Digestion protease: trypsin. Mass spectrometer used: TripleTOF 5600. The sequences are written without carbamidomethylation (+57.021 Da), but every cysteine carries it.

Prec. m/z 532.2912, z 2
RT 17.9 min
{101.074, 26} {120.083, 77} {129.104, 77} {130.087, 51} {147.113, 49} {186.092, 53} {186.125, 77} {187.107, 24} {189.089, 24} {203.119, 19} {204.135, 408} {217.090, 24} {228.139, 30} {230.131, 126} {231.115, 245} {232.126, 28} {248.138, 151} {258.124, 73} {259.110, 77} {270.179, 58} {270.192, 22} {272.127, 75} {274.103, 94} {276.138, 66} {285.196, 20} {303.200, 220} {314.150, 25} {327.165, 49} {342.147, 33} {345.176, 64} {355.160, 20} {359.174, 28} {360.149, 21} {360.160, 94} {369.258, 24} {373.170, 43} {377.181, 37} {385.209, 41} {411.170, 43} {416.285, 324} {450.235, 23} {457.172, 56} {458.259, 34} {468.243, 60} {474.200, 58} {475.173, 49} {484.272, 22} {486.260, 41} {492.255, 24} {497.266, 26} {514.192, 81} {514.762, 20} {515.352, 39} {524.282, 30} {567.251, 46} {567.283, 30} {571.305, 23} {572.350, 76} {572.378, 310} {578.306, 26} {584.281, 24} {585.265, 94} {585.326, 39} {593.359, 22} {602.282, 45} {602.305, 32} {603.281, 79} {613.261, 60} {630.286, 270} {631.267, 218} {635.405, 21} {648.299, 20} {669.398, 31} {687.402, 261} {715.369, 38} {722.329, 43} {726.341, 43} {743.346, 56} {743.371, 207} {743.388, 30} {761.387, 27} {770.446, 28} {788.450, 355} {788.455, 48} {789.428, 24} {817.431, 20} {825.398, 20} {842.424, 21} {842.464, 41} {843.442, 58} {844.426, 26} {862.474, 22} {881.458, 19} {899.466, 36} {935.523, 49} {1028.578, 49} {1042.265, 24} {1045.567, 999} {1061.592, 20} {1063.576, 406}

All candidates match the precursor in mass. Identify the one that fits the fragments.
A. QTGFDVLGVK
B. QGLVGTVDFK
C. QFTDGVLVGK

Candidate C.

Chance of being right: 0.99
Ion assignments: 120.083 [imm. F]; 130.087 [y1-NH3]; 147.113 [y1]; 186.125 [y2-H2O]; 187.107 [y2-NH3]; 204.135 [y2]; 248.138 [a2]; 258.124 [b2-H2O]; 259.110 [b2-NH3]; 270.179 [internal GVL]; 272.127 [internal DGV]; 274.103 [internal TDG]; 276.138 [b2]; 303.200 [y3]; 359.174 [b3-H2O]; 360.160 [b3-NH3]; 373.170 [internal TDGV]; 377.181 [b3]; 385.209 [internal DGVL]; 416.285 [y4]; 474.200 [b4-H2O]; 515.352 [y5]; 572.378 [y6]; 630.286 [b6-H2O]; 631.267 [b6-NH3]; 648.299 [b6]; 669.398 [y7-H2O]; 687.402 [y7]; 743.371 [b7-H2O]; 761.387 [b7]; 770.446 [y8-H2O]; 788.450 [y8]; 899.466 [b9-H2O]; 935.523 [y9]; 1063.576 [parent]